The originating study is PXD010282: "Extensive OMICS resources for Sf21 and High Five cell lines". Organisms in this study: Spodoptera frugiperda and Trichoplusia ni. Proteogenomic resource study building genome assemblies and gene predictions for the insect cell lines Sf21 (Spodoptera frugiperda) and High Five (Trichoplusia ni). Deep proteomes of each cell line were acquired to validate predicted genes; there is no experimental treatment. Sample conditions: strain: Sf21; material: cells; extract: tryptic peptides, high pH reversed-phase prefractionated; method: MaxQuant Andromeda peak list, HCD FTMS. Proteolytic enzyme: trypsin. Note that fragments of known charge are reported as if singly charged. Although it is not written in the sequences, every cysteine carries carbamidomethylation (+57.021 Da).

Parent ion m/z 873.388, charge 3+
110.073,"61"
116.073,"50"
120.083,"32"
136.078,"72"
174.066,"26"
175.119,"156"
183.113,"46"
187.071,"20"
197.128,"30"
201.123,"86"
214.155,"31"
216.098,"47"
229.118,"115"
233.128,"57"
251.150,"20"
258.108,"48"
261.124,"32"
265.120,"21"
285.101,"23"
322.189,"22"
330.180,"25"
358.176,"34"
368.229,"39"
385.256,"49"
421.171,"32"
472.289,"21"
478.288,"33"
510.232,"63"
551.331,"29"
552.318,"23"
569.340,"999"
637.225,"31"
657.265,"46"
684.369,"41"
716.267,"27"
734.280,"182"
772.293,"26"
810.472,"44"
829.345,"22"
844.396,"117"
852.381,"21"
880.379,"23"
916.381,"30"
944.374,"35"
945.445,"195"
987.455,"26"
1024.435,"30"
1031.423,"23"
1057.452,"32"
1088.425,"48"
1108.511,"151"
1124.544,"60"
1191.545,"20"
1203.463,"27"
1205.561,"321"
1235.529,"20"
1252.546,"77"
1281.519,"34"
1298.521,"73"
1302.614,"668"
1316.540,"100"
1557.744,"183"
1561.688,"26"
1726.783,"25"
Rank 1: LDTNTDM[Oxidation]HISGDPPYTCDPSPLR (confident, 99%)
PTMs: oxidation on M7
Chemical formula: C109H168N30O41S2
Monoisotopic mass: 2617.1425 Da
Matched intensity: 78%
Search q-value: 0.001
Protein match: Tyrosine-protein phosphatase non-receptor type 9 (LOC118274090, A0A9R0ENS8)
Residues: 298-320
Protein's organism: Spodoptera frugiperda
Observed mass: 2617.142 Da
Assignments:
110.073  imm(H)
136.078  imm(Y)
175.119  y1
201.123  a2
216.098  internal TN
229.118  b2
233.128  internal PY-CO
251.150  internal HI
261.124  internal PY
265.120  internal YT
285.101  internal M[Oxidation]H
358.176  internal PPY
368.229  y3-NH3
385.256  y3
472.289  y4
551.331  y5-H2O
552.318  y5-NH3
569.340  y5
637.225  internal PYTCD
684.369  y6
734.280  internal PPYTCD
844.396  y7
880.379  b8-CH4SO
916.381  a8
944.374  b8
945.445  y8
1057.452  b9
1108.511  y9
1205.561  y10
1252.546  b12-CH4SO
1298.521  b12-H2O
1302.614  y11
1316.540  b12
1561.688  y14